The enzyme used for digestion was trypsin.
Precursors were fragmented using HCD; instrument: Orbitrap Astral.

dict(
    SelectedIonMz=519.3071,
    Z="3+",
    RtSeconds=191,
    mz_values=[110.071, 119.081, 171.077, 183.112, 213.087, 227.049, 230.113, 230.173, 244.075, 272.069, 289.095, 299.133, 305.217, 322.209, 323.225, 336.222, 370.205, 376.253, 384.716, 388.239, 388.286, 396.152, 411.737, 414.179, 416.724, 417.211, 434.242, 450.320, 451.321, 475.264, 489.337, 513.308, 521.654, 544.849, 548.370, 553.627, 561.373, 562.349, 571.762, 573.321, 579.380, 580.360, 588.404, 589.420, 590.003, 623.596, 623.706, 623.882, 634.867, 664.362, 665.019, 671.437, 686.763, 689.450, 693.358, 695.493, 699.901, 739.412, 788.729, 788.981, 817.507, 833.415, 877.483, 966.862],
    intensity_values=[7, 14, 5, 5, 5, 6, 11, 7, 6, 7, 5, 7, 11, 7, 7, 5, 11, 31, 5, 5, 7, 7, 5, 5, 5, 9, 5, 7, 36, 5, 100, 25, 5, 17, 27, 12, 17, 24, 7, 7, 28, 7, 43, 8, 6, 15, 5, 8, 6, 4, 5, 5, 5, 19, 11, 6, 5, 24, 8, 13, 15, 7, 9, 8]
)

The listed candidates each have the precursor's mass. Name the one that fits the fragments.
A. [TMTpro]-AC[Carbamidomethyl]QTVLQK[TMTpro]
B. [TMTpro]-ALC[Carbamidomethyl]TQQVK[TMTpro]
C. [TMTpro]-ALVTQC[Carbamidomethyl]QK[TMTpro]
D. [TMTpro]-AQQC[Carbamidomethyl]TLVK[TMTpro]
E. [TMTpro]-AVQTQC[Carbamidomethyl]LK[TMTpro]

Selected: C, [TMTpro]-ALVTQC[Carbamidomethyl]QK[TMTpro]. Ion matches (b and y): 3 for A, 3 for B, 10 for C, 2 for D and 2 for E.

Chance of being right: 99%
Labelled peaks: 230.113 is internal-TQ, 289.095 is internal-QC[Carbamidomethyl], 305.217 is intact tag, 370.205 is y3(2+), 376.253 is b1, 434.242 is y4(2+), 451.321 is y1, 489.337 is b2, 513.308 is precursor-H2O(3+), 561.373 is y2-H2O, 562.349 is y2-NH3, 579.380 is y2, 588.404 is b3, 671.437 is b4-H2O, 689.450 is b4, 739.412 is y3, 817.507 is b5